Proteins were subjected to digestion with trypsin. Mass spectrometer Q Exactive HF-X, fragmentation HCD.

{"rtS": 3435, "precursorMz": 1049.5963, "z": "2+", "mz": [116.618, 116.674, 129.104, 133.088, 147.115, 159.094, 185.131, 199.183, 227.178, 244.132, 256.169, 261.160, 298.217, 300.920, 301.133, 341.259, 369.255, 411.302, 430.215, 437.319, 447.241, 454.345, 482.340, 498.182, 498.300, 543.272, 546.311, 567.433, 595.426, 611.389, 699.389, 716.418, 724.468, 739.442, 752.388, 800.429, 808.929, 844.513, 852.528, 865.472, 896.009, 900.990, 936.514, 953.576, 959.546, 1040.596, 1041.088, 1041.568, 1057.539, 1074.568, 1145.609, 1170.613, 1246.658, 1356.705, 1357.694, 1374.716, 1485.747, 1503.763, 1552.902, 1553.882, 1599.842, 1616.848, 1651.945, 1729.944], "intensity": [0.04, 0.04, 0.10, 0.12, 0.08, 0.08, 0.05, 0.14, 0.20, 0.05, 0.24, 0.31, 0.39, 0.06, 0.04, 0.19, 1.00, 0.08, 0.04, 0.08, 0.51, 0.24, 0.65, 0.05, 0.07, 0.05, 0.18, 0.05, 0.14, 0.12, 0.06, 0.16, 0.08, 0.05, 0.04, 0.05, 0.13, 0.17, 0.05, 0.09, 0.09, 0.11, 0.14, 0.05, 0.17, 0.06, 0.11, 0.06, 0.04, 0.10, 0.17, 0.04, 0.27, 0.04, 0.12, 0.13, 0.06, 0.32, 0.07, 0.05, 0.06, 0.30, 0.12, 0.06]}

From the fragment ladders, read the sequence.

The 2+ precursor at m/z 1049.5963 corresponds to a neutral mass of 2097.178 Da.

y ladder, read from the C-terminal end, beginning with water plus a proton (19.018):
y1 147.115: +128.097 = K
y2 261.160: +114.045 = N
y3 447.241: +186.081 = W
y4 546.311: +99.070 = V
y6 716.418: +170.107 = tentatively A + V, or G + L/I, order unknown
y7 844.513: +128.095 = K
y8 959.546: +115.033 = D
y9 1074.568: +115.022 = D
y10 1145.609: +71.041 = A
y11 1246.658: +101.049 = T
y12 1374.716: +128.058 = Q
y13 1503.763: +129.047 = E
y14 1616.848: +113.085 = L/I
y15 1729.944: +113.096 = L/I
Remainder from the last y ion to MH+: 368.24 = an open gap

Start at 1.007 (a proton) and follow the b series from the N-terminus:
b2 227.178: +226.171 = a mass that would fit L/I + L/I
b3 298.217: +71.039 = A
b4 369.255: +71.038 = A
b5 482.340: +113.085 = L/I
b6 595.426: +113.086 = L/I
b7 724.468: +129.042 = E
b8 852.528: +128.060 = Q
b9 953.576: +101.048 = T
b 1651.945: +698.369 = an open gap
Spacing between the final b ion and MH+ minus water: 428.23 = an open gap

Result: [226.171]AALLEQTADDK[170.107]VWNK, incomplete where a mass is shown. I and L are not distinguished.

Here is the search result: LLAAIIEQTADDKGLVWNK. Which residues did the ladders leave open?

226.171 = LL (calculated 226.168)
170.107 = GL (calculated 170.106)
Total: 2097.147 Da calculated, 2097.178 Da from the precursor.

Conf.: near certain, 99%
Peak identities:
147.115  y1
261.160  y2
447.241  y3
546.311  y4
716.418  y6
844.513  y7
959.546  y8
1074.568  y9
1145.609  y10
1246.658  y11
1374.716  y12
1503.763  y13
752.388  y13^2+
1616.848  y14
808.929  y14^2+
1729.944  y15
865.472  y15^2+
900.990  y16^2+
936.514  y17^2+
227.178  b2
298.217  b3
369.255  b4
482.340  b5
595.426  b6
724.468  b7
852.528  b8
953.576  b9
1651.945  b16
129.104  y1-H2O
244.132  y2-NH3
430.215  y3-NH3
699.389  y6-NH3
1057.539  y9-NH3
1356.705  y12-H2O
1357.694  y12-NH3
1485.747  y13-H2O
199.183  a2
341.259  a4
454.345  a5
567.433  a6
1040.596  parent-H2O^2+
1041.088  parent-NH3^2+
185.131  LA internal
256.169  LAA internal
301.133  WN internal
159.094  W immonium